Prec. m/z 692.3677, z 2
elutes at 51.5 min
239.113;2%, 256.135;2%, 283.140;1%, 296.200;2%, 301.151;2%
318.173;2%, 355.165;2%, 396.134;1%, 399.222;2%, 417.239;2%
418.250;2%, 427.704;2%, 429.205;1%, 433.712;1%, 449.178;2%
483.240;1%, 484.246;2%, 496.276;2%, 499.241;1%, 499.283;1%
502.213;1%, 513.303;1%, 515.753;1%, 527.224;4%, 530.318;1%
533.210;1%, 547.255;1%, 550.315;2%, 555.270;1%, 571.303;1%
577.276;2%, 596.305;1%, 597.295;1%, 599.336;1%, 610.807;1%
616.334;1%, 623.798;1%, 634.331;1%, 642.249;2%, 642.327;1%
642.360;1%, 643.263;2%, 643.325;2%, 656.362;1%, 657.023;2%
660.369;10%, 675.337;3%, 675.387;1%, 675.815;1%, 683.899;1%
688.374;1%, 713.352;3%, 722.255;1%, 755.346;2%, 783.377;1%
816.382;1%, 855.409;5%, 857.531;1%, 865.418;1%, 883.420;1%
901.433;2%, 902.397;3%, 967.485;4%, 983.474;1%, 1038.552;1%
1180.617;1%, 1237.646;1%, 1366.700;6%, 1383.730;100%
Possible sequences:
* HEM[Oxidation]LDIVIVNGK | 90%
PTMs: oxidation on M3
Elemental formula: C60H102N16O19S
Monoisotopic mass: 1382.7228 Da
Precursor mass error: -1.4 ppm
Share of listed intensity explained: 19%
Backbone bonds with an ion: 7 of 11
Protein: succinate dehydrogenase (SAMN05444388_109143, A0A1M5S6G5)
Location: 189-200
Observed mass: 1382.721 Da
Stretches of unproven order: H1-L4, G11-K12
Peak identities: y3 = 318.17; y4 = 417.24; y5 = 530.32; b4 = 527.22; b5 = 642.25; b6 = 755.35; b7(2+) = 427.70; b8 = 967.49; b8(2+) = 484.25; b10 = 1180.62; y3-NH3 = 301.15; y5-NH3 = 513.30; y10-H2O(2+) = 550.32; b3-H2O = 396.13; b11-NH3(2+) = 610.81; a2 = 239.11; p-CH4SO(2+) = 660.37

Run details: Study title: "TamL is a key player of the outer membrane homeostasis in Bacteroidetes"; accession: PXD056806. The sample was obtained from Flavobacterium johnsoniae. The study asks what the TamA-like lipoprotein TamL does in the Bacteroidota Flavobacterium johnsoniae, using an IPTG-controlled TamL depletion strain. Cells were grown with IPTG (TamL expressed) or without it (TamL depleted), and outer membrane fractions and outer membrane vesicles were compared by label-free proteomics, with lipidomics and pull-downs as further analyses. Conditions of this sample: medium: CYE medium. Proteins were digested with trypsin. Measurements were performed with timsTOF Pro as the instrument.